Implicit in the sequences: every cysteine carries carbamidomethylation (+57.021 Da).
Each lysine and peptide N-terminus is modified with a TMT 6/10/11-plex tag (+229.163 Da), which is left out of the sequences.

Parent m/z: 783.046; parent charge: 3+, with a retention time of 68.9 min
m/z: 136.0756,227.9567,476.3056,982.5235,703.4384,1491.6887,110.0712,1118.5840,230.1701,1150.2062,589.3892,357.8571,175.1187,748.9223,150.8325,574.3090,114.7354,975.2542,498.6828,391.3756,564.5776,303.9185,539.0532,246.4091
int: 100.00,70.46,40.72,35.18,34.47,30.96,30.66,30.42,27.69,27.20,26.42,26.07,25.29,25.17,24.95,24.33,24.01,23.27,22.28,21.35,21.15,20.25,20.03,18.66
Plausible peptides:
1) FVINYDYPSNSEDYVHR: 90%
Elemental formula: C104[13C]4H152N25[15N]O33
Protein's organism: Drosophila melanogaster
Measured neutral mass: 2346.116 Da
Order not shown by the fragments: F1-V2, Y5-D13, Y14-H16
Annotated peaks:
110.0712: Imm-H
136.0756: Imm-Y
175.1187: y1
230.1701: intact tag
476.3056: b2
574.3090: y4
589.3892: b3
703.4384: b4

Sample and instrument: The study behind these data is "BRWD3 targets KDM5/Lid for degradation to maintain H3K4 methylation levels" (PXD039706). Taxon: Drosophila melanogaster. The sample: material: embryos; time: 18-24 h after egg laying; extract: anti-HA immunoprecipitation; mixed conditions: BRWD3-HA IP and Oregon-R control IP, 3 replicates each. Proteins were digested with trypsin. The spectra come from Orbitrap Fusion, and fragmentation was by HCD.